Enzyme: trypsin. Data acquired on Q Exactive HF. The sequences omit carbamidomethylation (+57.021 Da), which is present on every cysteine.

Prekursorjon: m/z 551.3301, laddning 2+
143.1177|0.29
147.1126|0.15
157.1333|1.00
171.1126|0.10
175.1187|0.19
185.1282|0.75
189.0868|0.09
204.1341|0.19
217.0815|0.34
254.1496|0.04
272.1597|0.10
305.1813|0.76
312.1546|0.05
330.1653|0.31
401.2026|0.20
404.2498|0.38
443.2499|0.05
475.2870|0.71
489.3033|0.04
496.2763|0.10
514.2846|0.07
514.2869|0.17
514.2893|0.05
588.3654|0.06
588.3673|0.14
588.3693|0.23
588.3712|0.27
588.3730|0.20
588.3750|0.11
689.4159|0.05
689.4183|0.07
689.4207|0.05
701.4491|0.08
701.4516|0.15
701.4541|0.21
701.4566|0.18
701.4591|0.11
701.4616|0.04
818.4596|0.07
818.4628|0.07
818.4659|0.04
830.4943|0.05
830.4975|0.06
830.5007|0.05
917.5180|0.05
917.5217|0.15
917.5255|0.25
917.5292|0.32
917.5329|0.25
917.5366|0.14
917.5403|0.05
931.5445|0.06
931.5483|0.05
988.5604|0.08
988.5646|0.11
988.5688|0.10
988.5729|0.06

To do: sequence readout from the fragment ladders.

The precursor appears at m/z 551.3301 with charge 2+; its neutral mass is 1100.646 Da.

From the C-terminus, the y series, with water plus one proton (19.018) as its origin:
y1 147.1126: +128.0948 = K
y2 204.1341: +57.0215 = G
y3 305.1813: +101.0472 = T
y4 404.2498: +99.0685 = V
y5 475.2870: +71.0372 = A
y6 588.3712: +113.0842 = L/I
y7 701.4566: +113.0854 = L/I
y8 830.4975: +129.0409 = E
y9 917.5292: +87.0317 = S
y10 988.5688: +71.0396 = A
Delta mass, final y ion to intact peptide (MH+): 113.08 = L/I

b ions: N-terminus first, starting mass one proton (1.007):
b2 185.1282: +184.1209 = maybe A + L/I; order not shown
b3 272.1597: +87.0315 = S
b4 401.2026: +129.0429 = E
b5 514.2869: +113.0843 = L/I

Result: LASEIIAVTGK, 1100.644 Da (calculated). Caveat: nothing in these steps tells L from I.

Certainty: firm
Ions assigned: 143.1177 = internal AV-CO, 147.1126 = y1, 157.1333 = a2, 171.1126 = internal AV, 185.1282 = b2, 189.0868 = internal SE-CO, 204.1341 = y2, 217.0815 = internal SE, 254.1496 = b3-H2O, 272.1597 = b3, 305.1813 = y3, 312.1546 = internal SEI-H2O, 330.1653 = internal SEI, 401.2026 = b4, 404.2498 = y4, 443.2499 = internal SEII, 475.2870 = y5, 496.2763 = b5-H2O, 514.2869 = b5, 588.3712 = y6, 701.4566 = y7, 830.4975 = y8, 917.5292 = y9, 988.5688 = y10